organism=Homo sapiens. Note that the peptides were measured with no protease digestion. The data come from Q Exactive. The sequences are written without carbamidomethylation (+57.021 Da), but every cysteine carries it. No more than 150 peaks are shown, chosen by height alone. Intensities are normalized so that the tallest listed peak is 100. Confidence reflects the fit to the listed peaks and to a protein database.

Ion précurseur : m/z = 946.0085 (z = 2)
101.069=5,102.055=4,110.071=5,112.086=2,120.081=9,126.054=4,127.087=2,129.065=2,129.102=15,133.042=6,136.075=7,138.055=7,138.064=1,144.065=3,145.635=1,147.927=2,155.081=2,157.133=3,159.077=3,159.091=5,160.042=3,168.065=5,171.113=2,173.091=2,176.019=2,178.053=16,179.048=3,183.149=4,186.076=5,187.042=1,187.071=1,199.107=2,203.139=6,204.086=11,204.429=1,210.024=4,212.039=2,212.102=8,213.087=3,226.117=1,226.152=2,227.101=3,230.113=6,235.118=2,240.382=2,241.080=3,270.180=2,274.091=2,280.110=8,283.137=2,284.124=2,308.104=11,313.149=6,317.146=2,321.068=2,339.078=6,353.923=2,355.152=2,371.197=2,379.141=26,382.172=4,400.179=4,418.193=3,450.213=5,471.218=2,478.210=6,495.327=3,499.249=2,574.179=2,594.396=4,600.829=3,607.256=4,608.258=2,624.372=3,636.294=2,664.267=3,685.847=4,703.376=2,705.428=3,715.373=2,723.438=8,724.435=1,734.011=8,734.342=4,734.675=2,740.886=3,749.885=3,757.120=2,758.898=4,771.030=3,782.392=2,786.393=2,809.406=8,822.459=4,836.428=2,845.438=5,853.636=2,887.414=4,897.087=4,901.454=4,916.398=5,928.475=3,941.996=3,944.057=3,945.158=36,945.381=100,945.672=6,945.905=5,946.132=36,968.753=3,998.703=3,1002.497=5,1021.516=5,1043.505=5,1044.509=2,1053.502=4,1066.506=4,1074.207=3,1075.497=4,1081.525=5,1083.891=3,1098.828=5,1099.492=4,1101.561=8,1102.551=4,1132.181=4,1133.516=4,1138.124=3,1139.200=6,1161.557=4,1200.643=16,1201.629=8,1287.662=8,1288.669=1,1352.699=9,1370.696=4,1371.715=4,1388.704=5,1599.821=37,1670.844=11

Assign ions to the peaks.
ion	m/z
y2	203.139
b2	308.104
b3	379.141
b4	478.210
b5	607.256
b6	664.267
b9	1002.497
b10	1101.561
b11	1200.643
b11++	600.829
b12	1287.662
b13	1388.704
b14++	758.898
b15++	809.406
b13-H2O	1370.696
b13-H2O++	685.847
b14-H2O++	749.885
b15-H2O	1599.821
b16-H2O	1670.844
b16-NH3++	836.428
a1	133.042
a2	280.110
a4	450.213
int. EGP	284.124
int. STQ	317.146
int. STQT	418.193
immonium Q	101.069
immonium E	102.055
immonium F	120.081
b5 iso1	608.258
b12 iso1	1288.669

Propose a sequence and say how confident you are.
CFAVEGPKLVVSTQTALA
Match confidence: firm, 99%

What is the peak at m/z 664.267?
m/z: 664.267 | Ion: b6 | Description: the first 6 residues (CFAVEG), charge 1+

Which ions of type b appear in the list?
b2, b3, b4, b5, b6, b9, b10, b11, b12, b13, b14 and b15.